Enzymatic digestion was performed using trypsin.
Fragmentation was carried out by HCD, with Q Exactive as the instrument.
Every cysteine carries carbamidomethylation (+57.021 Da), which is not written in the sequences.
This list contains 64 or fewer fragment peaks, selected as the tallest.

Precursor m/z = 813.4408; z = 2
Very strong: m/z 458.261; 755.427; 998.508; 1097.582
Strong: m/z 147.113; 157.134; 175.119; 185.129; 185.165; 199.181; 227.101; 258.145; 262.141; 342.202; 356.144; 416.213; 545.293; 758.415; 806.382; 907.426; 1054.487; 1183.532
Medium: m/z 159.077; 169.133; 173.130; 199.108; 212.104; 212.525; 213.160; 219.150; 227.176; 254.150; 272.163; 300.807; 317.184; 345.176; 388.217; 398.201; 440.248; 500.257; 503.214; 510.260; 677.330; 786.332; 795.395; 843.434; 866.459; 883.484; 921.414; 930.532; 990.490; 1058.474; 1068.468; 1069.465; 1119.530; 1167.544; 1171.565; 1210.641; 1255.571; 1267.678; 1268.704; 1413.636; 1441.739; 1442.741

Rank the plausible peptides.
#1 IASSGIVDQPLSPVDK | 99%

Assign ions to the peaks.
y1	147.113
y2	262.141
y4	458.261
y5	545.293
y7	755.427
y8	883.484
y9	998.508
y10	1097.582
y12	1267.678
y14	1441.739
b2	185.129
b3	272.163
b5	416.213
y4-18	440.248
y8-17	866.459
b3-18	254.150
b5-18	398.201
a2	157.134
a5	388.217
internal AS	159.077
internal IV-28	185.165
internal IV	213.160
internal SGI	258.145
internal SSGI	345.176
y14 iso1	1442.741